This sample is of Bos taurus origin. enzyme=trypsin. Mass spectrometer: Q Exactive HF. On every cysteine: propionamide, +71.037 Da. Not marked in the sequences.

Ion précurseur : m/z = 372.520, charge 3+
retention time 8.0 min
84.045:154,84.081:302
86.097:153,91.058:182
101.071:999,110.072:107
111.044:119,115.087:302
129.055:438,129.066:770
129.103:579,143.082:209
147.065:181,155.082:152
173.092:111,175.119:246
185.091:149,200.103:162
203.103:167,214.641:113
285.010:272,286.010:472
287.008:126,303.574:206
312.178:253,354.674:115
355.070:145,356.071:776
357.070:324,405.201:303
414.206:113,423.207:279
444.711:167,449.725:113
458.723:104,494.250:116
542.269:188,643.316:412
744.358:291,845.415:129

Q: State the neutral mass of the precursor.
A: Take the m/z, subtract 1.00728, multiply what remains by 3, and you get 1114.538 Da.

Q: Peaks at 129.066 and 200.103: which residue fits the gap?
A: The match is alanine (A): gap 71.037, residue mass 71.037.

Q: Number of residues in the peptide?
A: The peptide has 11 residues.

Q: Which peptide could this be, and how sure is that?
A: GAAATTTTEHR (very strong)

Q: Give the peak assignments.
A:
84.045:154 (imm(E-H2O)),84.081:302 (unknown)
86.097:153 (unknown),91.058:182 (unknown)
101.071:999 (a2),110.072:107 (imm(H))
111.044:119 (unknown),115.087:302 (internal AA-CO)
129.055:438 (unknown),129.066:770 (b2)
129.103:579 (unknown),143.082:209 (internal AA)
147.065:181 (unknown),155.082:152 (internal AT-H2O)
173.092:111 (internal AT),175.119:246 (y1)
185.091:149 (internal TT-H2O),200.103:162 (b3)
203.103:167 (internal TT),214.641:113 (unknown)
285.010:272 (unknown),286.010:472 (unknown)
287.008:126 (unknown),303.574:206 (unknown)
312.178:253 (y2),354.674:115 (unknown)
355.070:145 (unknown),356.071:776 (unknown)
357.070:324 (unknown),405.201:303 (internal TTTT)
414.206:113 (y7-H2O++),423.207:279 (y7++)
444.711:167 (unknown),449.725:113 (y8-H2O++)
458.723:104 (y8++),494.250:116 (y9++)
542.269:188 (y4),643.316:412 (y5)
744.358:291 (y6),845.415:129 (y7)

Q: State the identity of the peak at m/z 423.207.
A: m/z 423.207, ion y7++, the last 7 residues (TTTTEHR), charge 2+.

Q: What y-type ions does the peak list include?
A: y1, y2, y4, y5, y6, y7, y8 and y9.

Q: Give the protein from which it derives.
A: non-specific serine/threonine protein kinase (WNK1, E1BN63), residues 67 to 77.